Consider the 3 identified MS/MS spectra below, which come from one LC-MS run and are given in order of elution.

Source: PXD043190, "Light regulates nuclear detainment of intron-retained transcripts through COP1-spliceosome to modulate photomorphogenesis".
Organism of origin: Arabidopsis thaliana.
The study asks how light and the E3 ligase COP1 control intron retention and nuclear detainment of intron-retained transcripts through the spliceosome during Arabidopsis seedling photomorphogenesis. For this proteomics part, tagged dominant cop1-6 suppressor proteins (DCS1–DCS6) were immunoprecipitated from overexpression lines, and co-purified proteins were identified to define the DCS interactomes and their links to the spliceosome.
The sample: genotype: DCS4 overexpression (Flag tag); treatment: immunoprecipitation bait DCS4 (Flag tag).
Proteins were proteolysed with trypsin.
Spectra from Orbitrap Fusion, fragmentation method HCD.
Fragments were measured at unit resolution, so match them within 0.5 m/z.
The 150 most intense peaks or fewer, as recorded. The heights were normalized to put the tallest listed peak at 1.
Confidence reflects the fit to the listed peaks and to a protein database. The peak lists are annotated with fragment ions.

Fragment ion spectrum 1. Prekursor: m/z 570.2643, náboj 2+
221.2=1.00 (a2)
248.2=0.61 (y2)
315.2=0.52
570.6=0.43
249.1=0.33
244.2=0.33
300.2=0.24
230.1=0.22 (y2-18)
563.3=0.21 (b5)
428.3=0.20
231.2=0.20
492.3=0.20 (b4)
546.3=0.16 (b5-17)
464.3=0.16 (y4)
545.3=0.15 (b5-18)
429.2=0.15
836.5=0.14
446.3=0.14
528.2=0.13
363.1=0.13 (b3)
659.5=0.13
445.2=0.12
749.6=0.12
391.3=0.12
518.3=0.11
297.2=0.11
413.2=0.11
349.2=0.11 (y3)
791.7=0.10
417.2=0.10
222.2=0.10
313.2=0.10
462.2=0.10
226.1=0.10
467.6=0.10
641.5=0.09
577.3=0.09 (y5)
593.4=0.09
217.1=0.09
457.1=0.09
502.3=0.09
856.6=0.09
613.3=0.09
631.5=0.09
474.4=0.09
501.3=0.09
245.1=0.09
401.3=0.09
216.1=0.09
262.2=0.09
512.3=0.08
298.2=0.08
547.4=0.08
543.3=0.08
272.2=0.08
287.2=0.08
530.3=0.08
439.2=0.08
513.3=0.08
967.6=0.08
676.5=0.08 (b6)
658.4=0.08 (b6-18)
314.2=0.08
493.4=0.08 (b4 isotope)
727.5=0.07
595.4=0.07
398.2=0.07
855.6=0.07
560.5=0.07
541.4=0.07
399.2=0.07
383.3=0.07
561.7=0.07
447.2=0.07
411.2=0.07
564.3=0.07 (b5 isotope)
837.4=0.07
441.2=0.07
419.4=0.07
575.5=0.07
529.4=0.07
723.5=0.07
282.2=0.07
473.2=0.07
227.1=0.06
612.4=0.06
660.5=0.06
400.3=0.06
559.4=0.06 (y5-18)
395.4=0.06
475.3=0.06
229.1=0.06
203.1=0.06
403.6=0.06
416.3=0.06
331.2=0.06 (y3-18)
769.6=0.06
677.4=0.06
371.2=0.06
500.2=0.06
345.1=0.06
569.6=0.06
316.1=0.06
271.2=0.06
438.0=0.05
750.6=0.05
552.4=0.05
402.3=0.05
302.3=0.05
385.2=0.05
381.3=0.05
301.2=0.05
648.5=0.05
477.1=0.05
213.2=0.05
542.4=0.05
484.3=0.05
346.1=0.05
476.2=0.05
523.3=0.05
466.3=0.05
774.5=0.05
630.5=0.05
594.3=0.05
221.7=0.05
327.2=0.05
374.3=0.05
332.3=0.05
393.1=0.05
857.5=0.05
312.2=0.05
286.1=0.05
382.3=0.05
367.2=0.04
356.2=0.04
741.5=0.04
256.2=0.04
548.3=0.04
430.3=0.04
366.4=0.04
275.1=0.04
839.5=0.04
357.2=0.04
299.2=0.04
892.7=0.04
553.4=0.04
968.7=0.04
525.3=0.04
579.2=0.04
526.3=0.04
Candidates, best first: {"TFNEALDTTQ": 0.99}

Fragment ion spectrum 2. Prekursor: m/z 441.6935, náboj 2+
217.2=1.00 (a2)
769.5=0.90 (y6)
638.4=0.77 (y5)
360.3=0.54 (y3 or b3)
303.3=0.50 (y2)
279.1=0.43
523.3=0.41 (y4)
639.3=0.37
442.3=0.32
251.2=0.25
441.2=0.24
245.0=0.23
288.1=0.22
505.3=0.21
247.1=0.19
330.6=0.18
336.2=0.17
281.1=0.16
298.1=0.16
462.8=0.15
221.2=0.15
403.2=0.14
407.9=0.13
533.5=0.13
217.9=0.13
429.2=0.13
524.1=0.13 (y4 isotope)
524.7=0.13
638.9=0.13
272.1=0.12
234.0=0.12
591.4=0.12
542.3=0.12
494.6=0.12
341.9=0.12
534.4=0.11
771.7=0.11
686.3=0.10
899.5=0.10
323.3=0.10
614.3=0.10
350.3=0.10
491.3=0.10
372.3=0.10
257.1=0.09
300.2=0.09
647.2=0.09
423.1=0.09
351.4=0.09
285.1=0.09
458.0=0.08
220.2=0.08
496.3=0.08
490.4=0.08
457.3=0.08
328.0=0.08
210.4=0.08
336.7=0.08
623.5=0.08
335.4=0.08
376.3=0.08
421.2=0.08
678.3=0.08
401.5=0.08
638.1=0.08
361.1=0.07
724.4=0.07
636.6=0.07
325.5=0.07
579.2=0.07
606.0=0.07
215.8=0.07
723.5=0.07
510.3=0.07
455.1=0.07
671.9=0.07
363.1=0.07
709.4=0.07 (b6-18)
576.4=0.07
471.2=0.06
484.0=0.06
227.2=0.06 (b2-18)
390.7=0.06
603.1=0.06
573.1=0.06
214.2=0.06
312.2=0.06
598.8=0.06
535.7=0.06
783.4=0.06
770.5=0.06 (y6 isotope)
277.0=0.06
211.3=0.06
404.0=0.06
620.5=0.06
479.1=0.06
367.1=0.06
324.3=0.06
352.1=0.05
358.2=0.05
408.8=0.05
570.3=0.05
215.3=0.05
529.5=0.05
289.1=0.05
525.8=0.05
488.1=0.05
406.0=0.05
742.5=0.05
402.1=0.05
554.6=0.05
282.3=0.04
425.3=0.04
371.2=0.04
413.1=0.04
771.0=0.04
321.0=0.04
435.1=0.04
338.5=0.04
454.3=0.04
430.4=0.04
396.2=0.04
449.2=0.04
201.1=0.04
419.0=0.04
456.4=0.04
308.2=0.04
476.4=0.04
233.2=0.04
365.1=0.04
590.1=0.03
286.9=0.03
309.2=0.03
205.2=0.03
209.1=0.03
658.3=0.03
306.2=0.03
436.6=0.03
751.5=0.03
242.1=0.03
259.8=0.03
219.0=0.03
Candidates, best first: {"LMDYGFH": 0.95}

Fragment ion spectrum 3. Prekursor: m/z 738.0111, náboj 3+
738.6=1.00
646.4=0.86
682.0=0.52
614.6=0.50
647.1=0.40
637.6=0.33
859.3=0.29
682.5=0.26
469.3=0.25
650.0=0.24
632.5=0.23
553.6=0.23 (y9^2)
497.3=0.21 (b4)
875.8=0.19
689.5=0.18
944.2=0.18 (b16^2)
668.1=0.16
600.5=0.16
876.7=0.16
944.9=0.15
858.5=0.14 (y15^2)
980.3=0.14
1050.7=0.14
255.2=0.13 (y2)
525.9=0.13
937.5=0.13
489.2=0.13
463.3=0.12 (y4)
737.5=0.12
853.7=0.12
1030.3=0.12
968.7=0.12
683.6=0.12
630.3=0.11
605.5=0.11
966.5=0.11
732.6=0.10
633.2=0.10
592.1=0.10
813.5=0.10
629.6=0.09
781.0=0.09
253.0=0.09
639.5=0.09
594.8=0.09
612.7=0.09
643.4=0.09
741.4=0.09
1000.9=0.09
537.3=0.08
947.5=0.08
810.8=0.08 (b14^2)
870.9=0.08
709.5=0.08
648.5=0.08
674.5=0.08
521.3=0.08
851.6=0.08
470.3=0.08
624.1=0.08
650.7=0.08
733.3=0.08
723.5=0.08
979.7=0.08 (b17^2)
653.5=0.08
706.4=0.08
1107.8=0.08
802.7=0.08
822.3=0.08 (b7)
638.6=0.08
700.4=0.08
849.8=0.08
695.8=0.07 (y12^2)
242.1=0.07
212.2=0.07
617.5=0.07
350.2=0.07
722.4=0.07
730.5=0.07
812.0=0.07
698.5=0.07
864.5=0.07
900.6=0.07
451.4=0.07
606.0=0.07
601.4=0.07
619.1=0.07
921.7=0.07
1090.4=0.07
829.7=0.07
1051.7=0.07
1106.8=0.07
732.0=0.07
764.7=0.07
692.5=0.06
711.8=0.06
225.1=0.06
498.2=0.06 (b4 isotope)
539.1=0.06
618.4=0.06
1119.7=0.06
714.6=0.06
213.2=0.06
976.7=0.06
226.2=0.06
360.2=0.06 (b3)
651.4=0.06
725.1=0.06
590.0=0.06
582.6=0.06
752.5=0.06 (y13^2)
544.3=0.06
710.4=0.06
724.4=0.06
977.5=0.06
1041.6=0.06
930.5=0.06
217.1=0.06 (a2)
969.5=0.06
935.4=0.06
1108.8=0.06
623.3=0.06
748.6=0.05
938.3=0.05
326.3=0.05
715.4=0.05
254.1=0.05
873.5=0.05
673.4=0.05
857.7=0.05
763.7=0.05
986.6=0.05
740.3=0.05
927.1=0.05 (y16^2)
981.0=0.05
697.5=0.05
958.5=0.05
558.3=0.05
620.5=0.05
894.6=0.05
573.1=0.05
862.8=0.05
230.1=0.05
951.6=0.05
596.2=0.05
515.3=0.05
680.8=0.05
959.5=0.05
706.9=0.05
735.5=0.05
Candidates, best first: {"FPDHPDIATLHDNFEHAVH": 0.99}